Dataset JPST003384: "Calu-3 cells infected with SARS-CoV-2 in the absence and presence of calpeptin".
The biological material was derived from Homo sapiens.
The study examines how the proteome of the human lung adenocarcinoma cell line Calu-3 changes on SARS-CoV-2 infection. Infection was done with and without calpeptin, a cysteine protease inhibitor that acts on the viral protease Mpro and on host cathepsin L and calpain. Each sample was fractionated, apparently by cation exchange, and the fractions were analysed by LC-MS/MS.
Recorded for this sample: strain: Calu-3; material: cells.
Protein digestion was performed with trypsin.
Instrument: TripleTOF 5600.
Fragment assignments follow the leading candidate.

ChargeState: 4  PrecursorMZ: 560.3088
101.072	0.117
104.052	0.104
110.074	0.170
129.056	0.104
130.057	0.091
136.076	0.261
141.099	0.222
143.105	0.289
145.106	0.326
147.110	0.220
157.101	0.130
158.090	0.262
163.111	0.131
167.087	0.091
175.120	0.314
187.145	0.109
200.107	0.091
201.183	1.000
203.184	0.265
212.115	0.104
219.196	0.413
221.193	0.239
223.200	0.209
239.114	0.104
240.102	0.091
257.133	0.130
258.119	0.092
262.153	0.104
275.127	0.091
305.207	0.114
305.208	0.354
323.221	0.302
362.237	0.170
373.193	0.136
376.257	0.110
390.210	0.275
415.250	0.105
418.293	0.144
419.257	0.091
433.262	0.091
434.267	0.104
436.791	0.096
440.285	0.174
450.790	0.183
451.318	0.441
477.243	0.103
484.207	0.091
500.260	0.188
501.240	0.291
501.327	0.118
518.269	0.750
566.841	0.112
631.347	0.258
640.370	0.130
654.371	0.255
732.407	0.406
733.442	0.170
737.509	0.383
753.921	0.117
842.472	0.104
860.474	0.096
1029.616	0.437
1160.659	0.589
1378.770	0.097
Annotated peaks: y1+ +R = 175.120 | y2+ +S = 262.153 | y3+ +Q = 390.210 | y4+ +Q = 518.269 | y5+ +L = 631.347 | y6+ +T = 732.407 | y7+ +Q = 860.474 | b1+ +[+304.2054]-K[+304.2054] = 737.509 | b2++ +Y = 450.790 | b3+ +E = 1029.616 | b4+ +M = 1160.659 | b5++ +F = 654.371 | b6+ +A = 1378.770 | b7++ +Q = 753.921 | y1-NH3+ = 158.090 | y4-H2O+ = 500.260 | y4-NH3+ = 501.240 | Imm-Q = 101.072 | Imm-M = 104.052 | Imm-Y = 136.076
Rank 1: [+304.2054]-K[+304.2054]YEMFAQTLQQSR
Certainty: 99%
Chemical formula: C85[13C]14H160N26[15N]2O28S
Calculated monoisotopic mass: 2237.2088 Da
Precursor error: -1.2 ppm
Share of listed intensity explained: 41%
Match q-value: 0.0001
Precursor neutral mass: 2237.206 Da
Order not fixed by the main ion series: none